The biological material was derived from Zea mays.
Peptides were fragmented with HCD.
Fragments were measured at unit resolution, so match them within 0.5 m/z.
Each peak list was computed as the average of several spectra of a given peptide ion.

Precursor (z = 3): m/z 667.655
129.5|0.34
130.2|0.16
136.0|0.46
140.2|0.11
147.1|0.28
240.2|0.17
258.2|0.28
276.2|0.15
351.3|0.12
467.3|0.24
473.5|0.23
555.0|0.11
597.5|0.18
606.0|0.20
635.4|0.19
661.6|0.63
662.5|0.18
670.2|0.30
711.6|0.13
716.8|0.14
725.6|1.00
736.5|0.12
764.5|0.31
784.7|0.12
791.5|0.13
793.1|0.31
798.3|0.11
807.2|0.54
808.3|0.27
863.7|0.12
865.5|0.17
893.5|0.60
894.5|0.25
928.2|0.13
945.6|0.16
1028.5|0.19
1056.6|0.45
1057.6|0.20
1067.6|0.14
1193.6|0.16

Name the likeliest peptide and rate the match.
RFYPAEEYHQQYLEK (confidence 99%)

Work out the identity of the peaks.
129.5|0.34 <?>
130.2|0.16 <y1-NH3>
136.0|0.46 <imm. Y>
140.2|0.11 <?>
147.1|0.28 <y1>
240.2|0.17 <?>
258.2|0.28 <y2-H2O>
276.2|0.15 <y2>
351.3|0.12 <?>
467.3|0.24 <b3>
473.5|0.23 <y7²⁺>
555.0|0.11 <y8²⁺>
597.5|0.18 <b9²⁺>
606.0|0.20 <?>
635.4|0.19 <b5>
661.6|0.63 <b10²⁺>
662.5|0.18 <?>
670.2|0.30 <?>
711.6|0.13 <?>
716.8|0.14 <?>
725.6|1.00 <b11²⁺>
736.5|0.12 <?>
764.5|0.31 <b6>
784.7|0.12 <?>
791.5|0.13 <y6-NH3>
793.1|0.31 <?>
798.3|0.11 <?>
807.2|0.54 <b12²⁺>
808.3|0.27 <?>
863.7|0.12 <b13²⁺>
865.5|0.17 <?>
893.5|0.60 <b7>
894.5|0.25 <b7 13C>
928.2|0.13 <b14²⁺>
945.6|0.16 <y7>
1028.5|0.19 <?>
1056.6|0.45 <b8>
1057.6|0.20 <b8 13C>
1067.6|0.14 <?>
1193.6|0.16 <b9>

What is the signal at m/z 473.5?
m/z 473.5 = y7²⁺; the last 7 residues (HQQYLEK), charge 2+.

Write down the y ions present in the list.
y1, y2, y7 and y8.